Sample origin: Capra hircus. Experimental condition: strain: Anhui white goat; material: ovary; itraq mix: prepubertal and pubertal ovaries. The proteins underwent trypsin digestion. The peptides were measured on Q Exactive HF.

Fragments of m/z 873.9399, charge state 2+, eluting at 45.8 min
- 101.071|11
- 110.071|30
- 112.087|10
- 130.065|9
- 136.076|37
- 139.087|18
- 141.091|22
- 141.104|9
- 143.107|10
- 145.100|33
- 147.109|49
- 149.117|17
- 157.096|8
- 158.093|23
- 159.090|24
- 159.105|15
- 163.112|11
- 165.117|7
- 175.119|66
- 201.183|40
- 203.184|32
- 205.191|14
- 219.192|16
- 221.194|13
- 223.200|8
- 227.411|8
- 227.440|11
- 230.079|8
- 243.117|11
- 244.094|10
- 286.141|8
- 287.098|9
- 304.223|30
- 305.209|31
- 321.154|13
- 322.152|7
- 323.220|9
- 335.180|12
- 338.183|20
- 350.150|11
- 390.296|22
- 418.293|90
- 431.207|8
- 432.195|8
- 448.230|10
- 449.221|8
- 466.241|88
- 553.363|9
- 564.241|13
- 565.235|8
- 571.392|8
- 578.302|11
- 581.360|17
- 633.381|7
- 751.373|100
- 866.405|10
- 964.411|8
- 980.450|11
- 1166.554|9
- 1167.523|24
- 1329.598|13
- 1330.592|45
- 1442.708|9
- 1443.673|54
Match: [iTRAQ8plex]-IYWNDGLDQYR (prob. 99%)
Modifications: an iTRAQ 8-plex tag on the N-terminus
Chemical formula: C73[13C]7H115N20[15N]O23
Calculated monoisotopic mass: 1745.8680 Da
Explained intensity: 46%
Cleavages seen: 8 of 10
Observed mass: 1745.865 Da
Residues whose order the peaks leave open: G6-D8
Peak labels:
- 101.071|11 imm. Q
- 110.071|30 ?
- 112.087|10 imm. R-NH3
- 130.065|9 ?
- 136.076|37 imm. Y
- 139.087|18 ?
- 141.091|22 ?
- 141.104|9 ?
- 143.107|10 ?
- 145.100|33 ?
- 147.109|49 ?
- 149.117|17 ?
- 157.096|8 ?
- 158.093|23 y1-NH3
- 159.090|24 imm. W
- 159.105|15 ?
- 163.112|11 ?
- 165.117|7 ?
- 175.119|66 y1
- 201.183|40 ?
- 203.184|32 ?
- 205.191|14 ?
- 219.192|16 ?
- 221.194|13 ?
- 223.200|8 ?
- 227.411|8 ?
- 227.440|11 ?
- 230.079|8 int. ND
- 243.117|11 ?
- 244.094|10 int. DQ
- 286.141|8 int. DGL
- 287.098|9 int. NDG
- 304.223|30 ?
- 305.209|31 ?
- 321.154|13 y2-NH3
- 322.152|7 ?
- 323.220|9 ?
- 335.180|12 ?
- 338.183|20 y2
- 350.150|11 int. YW
- 390.296|22 ?
- 418.293|90 b1
- 431.207|8 ?
- 432.195|8 ?
- 448.230|10 y3-H2O
- 449.221|8 ?
- 466.241|88 y3
- 553.363|9 a2
- 564.241|13 y4-NH3
- 565.235|8 ?
- 571.392|8 ?
- 578.302|11 ?
- 581.360|17 b2
- 633.381|7 ?
- 751.373|100 y6
- 866.405|10 y7
- 964.411|8 ?
- 980.450|11 y8
- 1166.554|9 ?
- 1167.523|24 ?
- 1329.598|13 y10
- 1330.592|45 ?
- 1442.708|9 ?
- 1443.673|54 ?